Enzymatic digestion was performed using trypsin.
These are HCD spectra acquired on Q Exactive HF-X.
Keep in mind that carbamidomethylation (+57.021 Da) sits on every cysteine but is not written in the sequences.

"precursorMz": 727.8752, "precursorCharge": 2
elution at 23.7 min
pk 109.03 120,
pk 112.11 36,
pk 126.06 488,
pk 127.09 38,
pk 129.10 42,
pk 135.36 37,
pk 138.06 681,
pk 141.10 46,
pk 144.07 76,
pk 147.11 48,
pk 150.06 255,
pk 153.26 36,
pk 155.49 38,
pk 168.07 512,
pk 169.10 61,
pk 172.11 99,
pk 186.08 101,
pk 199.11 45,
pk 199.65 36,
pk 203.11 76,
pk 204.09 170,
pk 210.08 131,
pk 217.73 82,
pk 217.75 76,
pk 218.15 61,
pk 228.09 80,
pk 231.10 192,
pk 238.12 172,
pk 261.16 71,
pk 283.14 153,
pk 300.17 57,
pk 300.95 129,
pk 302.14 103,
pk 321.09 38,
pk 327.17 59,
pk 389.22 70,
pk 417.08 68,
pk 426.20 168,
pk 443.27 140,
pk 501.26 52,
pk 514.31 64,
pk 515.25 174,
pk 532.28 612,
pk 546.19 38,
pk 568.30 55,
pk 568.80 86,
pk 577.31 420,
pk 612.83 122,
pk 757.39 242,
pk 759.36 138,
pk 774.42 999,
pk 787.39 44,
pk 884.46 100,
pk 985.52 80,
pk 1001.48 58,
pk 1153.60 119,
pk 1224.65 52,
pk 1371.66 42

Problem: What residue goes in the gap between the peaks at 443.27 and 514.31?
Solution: The gap amounts to 71.04; the matching residue is alanine (A) at residue mass 71.04.

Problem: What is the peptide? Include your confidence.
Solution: TEAPATNQQAPQAK
Confidence in the match: high
Close rivals: -

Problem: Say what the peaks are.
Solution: 577.31 y11^2+, 231.10 b2, 443.27 y4, 612.83 y12^2+, 1153.60 y11, 302.14 b3, 884.46 y8, 568.80 y11-NH3^2+, 985.52 y9, 203.11 a2, 514.31 y5, 218.15 y2, 568.30 y11-H2O^2+, 1224.65 y12, 147.11 y1, 129.10 y1-H2O

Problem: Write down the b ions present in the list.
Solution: b2 and b3.